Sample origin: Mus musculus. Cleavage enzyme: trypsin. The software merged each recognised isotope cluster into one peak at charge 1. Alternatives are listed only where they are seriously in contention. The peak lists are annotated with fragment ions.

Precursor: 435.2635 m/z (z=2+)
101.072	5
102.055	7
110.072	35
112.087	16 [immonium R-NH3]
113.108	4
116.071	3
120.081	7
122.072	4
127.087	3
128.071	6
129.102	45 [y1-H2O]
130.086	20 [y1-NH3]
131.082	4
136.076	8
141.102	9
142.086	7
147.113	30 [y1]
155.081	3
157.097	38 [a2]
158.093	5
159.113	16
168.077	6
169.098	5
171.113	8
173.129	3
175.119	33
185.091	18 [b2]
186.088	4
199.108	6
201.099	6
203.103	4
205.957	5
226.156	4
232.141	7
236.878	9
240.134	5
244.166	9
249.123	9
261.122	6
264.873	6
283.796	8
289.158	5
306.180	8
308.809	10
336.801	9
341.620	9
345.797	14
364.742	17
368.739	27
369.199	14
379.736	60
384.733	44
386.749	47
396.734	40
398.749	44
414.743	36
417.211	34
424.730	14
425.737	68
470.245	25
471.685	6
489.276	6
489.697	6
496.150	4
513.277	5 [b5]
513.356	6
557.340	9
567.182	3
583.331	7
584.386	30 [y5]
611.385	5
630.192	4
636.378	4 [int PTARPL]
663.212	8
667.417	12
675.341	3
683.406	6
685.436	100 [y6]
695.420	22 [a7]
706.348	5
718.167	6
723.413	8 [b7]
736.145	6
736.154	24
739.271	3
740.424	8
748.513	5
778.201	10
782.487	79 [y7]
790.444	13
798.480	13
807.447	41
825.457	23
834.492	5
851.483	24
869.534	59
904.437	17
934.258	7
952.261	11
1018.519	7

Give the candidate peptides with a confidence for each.
SPTARPLK (confident, 99%)

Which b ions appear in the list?
b2, b5 and b7.

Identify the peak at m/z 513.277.
Identity of m/z 513.277: b5 - the first 5 residues (SPTAR), charge 1+.

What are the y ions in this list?
y1, y5, y6 and y7.